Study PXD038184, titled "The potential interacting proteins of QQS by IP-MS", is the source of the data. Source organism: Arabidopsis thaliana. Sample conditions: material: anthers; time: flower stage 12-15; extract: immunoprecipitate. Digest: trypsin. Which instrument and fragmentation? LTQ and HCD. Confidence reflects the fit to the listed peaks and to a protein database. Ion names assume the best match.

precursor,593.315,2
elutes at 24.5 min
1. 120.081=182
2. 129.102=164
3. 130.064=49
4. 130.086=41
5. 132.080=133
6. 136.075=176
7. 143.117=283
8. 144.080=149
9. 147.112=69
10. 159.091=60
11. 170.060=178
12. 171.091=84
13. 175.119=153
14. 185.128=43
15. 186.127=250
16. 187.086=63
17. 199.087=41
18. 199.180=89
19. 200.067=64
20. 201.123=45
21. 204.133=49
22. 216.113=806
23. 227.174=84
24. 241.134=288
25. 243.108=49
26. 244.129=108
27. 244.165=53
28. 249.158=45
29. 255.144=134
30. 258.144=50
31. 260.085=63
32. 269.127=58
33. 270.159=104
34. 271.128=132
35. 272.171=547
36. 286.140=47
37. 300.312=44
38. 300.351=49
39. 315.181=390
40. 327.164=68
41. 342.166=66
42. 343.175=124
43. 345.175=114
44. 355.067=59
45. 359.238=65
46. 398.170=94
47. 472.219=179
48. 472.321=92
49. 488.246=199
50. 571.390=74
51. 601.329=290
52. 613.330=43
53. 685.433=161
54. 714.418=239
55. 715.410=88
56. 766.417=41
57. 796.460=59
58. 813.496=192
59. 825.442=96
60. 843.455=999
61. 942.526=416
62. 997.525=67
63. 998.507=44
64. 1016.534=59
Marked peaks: 175.119 -> y1, 272.171 -> y2, 488.246 -> y4, 601.329 -> y5, 714.418 -> y6, 843.455 -> y7, 942.526 -> y8, 343.175 -> b2, 472.219 -> b3, 255.144 -> y2-NH3, 825.442 -> y7-H2O, 216.113 -> a1, 315.181 -> a2, 199.180 -> internal IL-CO, 201.123 -> internal LS, 227.174 -> internal IL, 159.091 -> immonium W
Possible peptides:
* (+57.02)-WVEILSEPR (very likely, 85%)
Mods: carbamidomethylation on the N-terminus | Explained intensity: 52% | Measured neutral mass: 1184.615 Da | Order not shown by the fragments: S6-E7